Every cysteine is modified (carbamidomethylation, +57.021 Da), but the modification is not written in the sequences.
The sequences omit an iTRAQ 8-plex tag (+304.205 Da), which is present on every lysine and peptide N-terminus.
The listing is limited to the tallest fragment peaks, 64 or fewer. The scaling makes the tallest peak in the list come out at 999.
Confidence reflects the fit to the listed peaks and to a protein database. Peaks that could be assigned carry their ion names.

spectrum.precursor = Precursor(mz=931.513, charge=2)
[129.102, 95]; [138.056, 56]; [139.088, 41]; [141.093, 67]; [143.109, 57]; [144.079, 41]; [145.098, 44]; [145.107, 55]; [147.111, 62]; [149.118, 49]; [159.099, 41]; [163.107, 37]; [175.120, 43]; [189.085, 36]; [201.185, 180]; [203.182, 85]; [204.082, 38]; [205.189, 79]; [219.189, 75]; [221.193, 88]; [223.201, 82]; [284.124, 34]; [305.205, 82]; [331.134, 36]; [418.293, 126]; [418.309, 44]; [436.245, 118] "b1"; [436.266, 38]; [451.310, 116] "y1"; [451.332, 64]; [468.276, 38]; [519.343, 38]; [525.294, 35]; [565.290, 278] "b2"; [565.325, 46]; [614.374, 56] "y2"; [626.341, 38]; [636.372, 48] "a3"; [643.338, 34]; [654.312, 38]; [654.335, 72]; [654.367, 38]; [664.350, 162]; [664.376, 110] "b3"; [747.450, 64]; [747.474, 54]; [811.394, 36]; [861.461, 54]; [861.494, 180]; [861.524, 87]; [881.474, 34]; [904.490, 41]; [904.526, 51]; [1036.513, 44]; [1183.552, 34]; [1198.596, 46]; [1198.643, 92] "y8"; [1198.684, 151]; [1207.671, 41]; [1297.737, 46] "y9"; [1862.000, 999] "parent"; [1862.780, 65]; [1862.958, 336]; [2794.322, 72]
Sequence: MEVPGSITEYK
ID confidence: confident
Next best: none in contention
Intensity explained: 33%
From protein: Mannose-6-phosphate isomerase (MPI, A0ABI8A0S1)
Protein positions: 348-358
Species: Felis catus
Observed mass: 1861.011 Da
Residues whose order the peaks leave open: P4-E9

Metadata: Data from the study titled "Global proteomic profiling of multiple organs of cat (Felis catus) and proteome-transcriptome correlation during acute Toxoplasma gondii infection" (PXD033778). Sample origin: Felis catus. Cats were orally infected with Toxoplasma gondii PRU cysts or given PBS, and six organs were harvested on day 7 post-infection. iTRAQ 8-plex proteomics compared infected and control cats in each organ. Recorded for this sample: time: 7 days post-infection. enzyme=trypsin. The measurements were made on TripleTOF 5600.